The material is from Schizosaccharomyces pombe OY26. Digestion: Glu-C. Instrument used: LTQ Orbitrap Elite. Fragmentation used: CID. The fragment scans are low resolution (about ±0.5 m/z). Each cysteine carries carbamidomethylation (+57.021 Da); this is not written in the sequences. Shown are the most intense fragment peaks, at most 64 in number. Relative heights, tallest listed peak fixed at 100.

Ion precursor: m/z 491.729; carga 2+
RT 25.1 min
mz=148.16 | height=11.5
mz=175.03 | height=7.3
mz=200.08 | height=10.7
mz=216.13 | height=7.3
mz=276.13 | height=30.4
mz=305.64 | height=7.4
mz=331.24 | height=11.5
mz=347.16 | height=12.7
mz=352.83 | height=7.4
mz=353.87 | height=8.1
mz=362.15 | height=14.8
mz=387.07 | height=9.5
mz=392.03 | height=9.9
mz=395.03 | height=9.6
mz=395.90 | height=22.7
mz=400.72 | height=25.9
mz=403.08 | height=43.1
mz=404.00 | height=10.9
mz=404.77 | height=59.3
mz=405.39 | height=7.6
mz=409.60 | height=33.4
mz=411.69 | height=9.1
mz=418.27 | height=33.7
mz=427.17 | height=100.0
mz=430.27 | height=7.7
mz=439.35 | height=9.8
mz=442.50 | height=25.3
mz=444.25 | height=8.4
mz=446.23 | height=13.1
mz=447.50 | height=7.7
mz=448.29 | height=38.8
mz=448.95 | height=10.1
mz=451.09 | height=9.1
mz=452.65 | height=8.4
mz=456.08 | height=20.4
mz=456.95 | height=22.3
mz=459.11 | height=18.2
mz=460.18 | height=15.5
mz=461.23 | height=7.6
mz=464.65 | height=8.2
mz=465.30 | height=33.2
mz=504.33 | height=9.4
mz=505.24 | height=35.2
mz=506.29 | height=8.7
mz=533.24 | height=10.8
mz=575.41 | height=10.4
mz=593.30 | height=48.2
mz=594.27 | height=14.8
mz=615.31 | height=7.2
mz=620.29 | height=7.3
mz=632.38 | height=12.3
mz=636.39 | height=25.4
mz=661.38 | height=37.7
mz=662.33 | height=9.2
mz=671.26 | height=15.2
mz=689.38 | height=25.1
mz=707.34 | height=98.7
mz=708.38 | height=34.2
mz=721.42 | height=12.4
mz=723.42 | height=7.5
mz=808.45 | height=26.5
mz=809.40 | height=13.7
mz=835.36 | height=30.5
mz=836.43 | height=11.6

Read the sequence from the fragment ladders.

Neutral mass 981.443 Da (precursor m/z 491.729, 2+).

Reading the y ions from the C-terminus, with water plus a proton (19.018) as the start:
y1 148.16: +129.14 = E
y2 276.13: +127.97 = K/Q
y3 347.16: +71.03 = A
y5 593.30: +246.14 = a mass that would fit D + M, or F + V, or M(+15.99) + V
y6 721.42: +128.12 = K/Q
y7 808.45: +87.03 = S
How far from the last y ion to MH+? 174.00 = a mass that would fit S + S

Series: b; read from: N-terminus; start: a proton (1.007):
b2 175.03: +174.02 = a mass that would fit S + S
b ion 505.24: +330.21 = an open gap
b ion 636.39: +131.15 = M
b ion 707.34: +70.95 = A
b ion 835.36: +128.02 = K/Q
Going from the last b ion to the whole peptide (MH+ minus water): 129.08 = E

b 505.24 plus y 593.30 differs from the neutral mass plus two protons by 115.08 = D

Together the steps give [174.02]S(K/Q)DMA(K/Q)E, with each open stretch written as its mass.

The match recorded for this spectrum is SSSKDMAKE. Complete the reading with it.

Gap 174.02 -> SS (174.064)
The whole peptide comes to 981.444 Da, against 981.443 measured.

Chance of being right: 0.99
Assignments: 707.34 b7+, 404.77 y7++, 593.30 y5+, 448.29 y8++, 505.24 b5+, 708.38 b7+ isotope, 418.27 b8++, 835.36 b8+, 276.13 y2+, 808.45 y7+, 636.39 b6+, 689.38 b7-H2O+, 594.27 y5+ isotope, 809.40 y7+ isotope, 347.16 y3+, 721.42 y6+, 836.43 b8+ isotope, 148.16 y1+, 506.29 b5+ isotope, 175.03 b2+